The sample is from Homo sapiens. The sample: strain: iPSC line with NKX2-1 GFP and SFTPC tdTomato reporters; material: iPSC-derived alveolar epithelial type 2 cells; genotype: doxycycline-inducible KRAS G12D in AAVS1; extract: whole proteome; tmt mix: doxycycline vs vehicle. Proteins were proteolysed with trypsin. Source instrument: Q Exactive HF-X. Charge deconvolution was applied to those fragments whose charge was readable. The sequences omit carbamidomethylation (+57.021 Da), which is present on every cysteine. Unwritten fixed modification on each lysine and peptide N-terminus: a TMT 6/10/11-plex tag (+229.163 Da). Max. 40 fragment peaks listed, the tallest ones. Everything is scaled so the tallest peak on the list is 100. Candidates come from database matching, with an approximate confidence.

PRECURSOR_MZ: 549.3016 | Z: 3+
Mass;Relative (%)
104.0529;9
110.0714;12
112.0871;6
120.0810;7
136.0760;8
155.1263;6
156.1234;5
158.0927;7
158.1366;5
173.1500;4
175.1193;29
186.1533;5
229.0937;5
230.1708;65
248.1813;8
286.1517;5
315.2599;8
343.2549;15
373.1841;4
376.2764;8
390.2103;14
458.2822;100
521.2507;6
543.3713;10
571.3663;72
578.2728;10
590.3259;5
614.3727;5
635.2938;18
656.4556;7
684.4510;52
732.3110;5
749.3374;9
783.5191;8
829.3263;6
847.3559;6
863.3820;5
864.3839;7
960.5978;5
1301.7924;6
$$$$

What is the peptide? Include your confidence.
1) IDILVNNGGMSQR	0.99

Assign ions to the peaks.
458.2822 b2, 571.3663 b3, 230.1708 whole tag, 684.4510 b4, 175.1193 y1, 635.2938 y6, 343.2549 b1, 390.2103 y3, 578.2728 y5, 543.3713 a3, 749.3374 y7, 104.0529 immonium M, 315.2599 a1, 783.5191 b5, 656.4556 a4, 158.0927 y1-NH3, 112.0871 immonium R-NH3, 521.2507 y4, 732.3110 y7-NH3, 229.0937 int(NN), 863.3820 y8, 286.1517 y2-NH3, 373.1841 y3-NH3